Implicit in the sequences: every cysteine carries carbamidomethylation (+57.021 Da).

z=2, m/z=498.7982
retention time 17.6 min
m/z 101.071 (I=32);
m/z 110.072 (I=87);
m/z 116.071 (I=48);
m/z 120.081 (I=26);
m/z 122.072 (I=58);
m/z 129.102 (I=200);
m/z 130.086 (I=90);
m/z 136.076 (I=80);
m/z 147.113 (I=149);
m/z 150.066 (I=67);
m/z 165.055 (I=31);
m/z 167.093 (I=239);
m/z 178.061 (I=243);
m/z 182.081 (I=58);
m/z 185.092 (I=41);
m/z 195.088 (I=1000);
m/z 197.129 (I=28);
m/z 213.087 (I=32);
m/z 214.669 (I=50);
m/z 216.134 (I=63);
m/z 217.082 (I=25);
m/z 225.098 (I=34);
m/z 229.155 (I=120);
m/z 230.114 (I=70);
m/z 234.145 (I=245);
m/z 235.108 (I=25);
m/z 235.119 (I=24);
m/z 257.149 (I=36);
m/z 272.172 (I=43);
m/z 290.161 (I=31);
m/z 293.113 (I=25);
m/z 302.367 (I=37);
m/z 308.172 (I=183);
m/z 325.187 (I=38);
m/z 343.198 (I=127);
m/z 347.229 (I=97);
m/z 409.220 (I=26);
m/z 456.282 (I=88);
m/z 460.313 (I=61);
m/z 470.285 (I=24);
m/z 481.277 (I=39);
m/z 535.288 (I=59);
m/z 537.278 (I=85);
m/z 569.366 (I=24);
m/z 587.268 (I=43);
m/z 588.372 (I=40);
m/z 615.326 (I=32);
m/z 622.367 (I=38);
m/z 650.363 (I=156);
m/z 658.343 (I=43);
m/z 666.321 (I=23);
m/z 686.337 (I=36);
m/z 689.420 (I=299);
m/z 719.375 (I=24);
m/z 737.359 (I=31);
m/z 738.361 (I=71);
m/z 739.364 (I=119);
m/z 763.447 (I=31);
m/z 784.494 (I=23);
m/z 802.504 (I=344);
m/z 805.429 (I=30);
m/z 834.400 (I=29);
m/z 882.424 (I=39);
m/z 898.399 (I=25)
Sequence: GHITQLLSK
Estimated confidence: 0.99
Modifications: none
Precursor mass error: +5.5 ppm
Bonds covered: 8 of 8
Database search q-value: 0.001
Peak assignments:
m/z 101.071 (I=32) = imm Q;
m/z 110.072 (I=87) = imm H;
m/z 116.071 (I=48) = ?;
m/z 120.081 (I=26) = ?;
m/z 122.072 (I=58) = ?;
m/z 129.102 (I=200) = y_1-H2O+;
m/z 130.086 (I=90) = y_1-NH3+;
m/z 136.076 (I=80) = ?;
m/z 147.113 (I=149) = y_1+;
m/z 150.066 (I=67) = ?;
m/z 165.055 (I=31) = ?;
m/z 167.093 (I=239) = a_2+;
m/z 178.061 (I=243) = ?;
m/z 182.081 (I=58) = ?;
m/z 185.092 (I=41) = ?;
m/z 195.088 (I=1000) = b_2+;
m/z 197.129 (I=28) = ?;
m/z 213.087 (I=32) = ?;
m/z 214.669 (I=50) = ?;
m/z 216.134 (I=63) = y_2-H2O+;
m/z 217.082 (I=25) = ?;
m/z 225.098 (I=34) = ?;
m/z 229.155 (I=120) = ?;
m/z 230.114 (I=70) = internal TQ;
m/z 234.145 (I=245) = y_2+;
m/z 235.108 (I=25) = ?;
m/z 235.119 (I=24) = ?;
m/z 257.149 (I=36) = ?;
m/z 272.172 (I=43) = ?;
m/z 290.161 (I=31) = b_3-H2O+;
m/z 293.113 (I=25) = ?;
m/z 302.367 (I=37) = ?;
m/z 308.172 (I=183) = b_3+;
m/z 325.187 (I=38) = internal ITQ-H2O;
m/z 343.198 (I=127) = internal ITQ;
m/z 347.229 (I=97) = y_3+;
m/z 409.220 (I=26) = b_4+;
m/z 456.282 (I=88) = internal ITQL;
m/z 460.313 (I=61) = y_4+;
m/z 470.285 (I=24) = y_8++;
m/z 481.277 (I=39) = ?;
m/z 535.288 (I=59) = ?;
m/z 537.278 (I=85) = b_5+;
m/z 569.366 (I=24) = ?;
m/z 587.268 (I=43) = ?;
m/z 588.372 (I=40) = y_5+;
m/z 615.326 (I=32) = ?;
m/z 622.367 (I=38) = a_6+;
m/z 650.363 (I=156) = b_6+;
m/z 658.343 (I=43) = ?;
m/z 666.321 (I=23) = ?;
m/z 686.337 (I=36) = ?;
m/z 689.420 (I=299) = y_6+;
m/z 719.375 (I=24) = ?;
m/z 737.359 (I=31) = ?;
m/z 738.361 (I=71) = ?;
m/z 739.364 (I=119) = ?;
m/z 763.447 (I=31) = b_7+;
m/z 784.494 (I=23) = y_7-H2O+;
m/z 802.504 (I=344) = y_7+;
m/z 805.429 (I=30) = ?;
m/z 834.400 (I=29) = ?;
m/z 882.424 (I=39) = ?;
m/z 898.399 (I=25) = ?

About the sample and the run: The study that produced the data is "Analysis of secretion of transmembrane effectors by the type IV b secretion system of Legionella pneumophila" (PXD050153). Species of origin: Legionella pneumophila. Protease: trypsin. Instrument: Q Exactive (fragmentation by HCD).